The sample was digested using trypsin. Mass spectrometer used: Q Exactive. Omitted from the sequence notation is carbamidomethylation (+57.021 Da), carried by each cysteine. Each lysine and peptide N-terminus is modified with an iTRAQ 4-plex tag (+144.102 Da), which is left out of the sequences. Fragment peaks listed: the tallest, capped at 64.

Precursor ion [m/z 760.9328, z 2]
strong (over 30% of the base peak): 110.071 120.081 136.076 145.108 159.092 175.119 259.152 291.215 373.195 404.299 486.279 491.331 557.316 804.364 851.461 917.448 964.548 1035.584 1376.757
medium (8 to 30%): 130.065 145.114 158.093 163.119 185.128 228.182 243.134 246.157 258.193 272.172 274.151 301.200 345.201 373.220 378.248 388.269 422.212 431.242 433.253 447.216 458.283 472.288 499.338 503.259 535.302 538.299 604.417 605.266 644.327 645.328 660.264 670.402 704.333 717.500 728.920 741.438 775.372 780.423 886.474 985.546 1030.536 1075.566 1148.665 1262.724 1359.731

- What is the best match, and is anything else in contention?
  NNIALALEVTYR, 99%

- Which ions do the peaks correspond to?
  175.119 = y1, 538.299 = y4, 780.423 = y6, 851.461 = y7, 964.548 = y8, 1035.584 = y9, 1148.665 = y10, 259.152 = b1, 373.195 = b2, 486.279 = b3, 557.316 = b4, 670.402 = b5, 741.438 = b6, 158.093 = y1-NH3, 345.201 = a2, 458.283 = a3, 136.076 = imm(Y), 145.108 = intact tag

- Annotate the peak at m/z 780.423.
  m/z 780.423 represents y6, namely the last 6 residues (LEVTYR), charge 1+.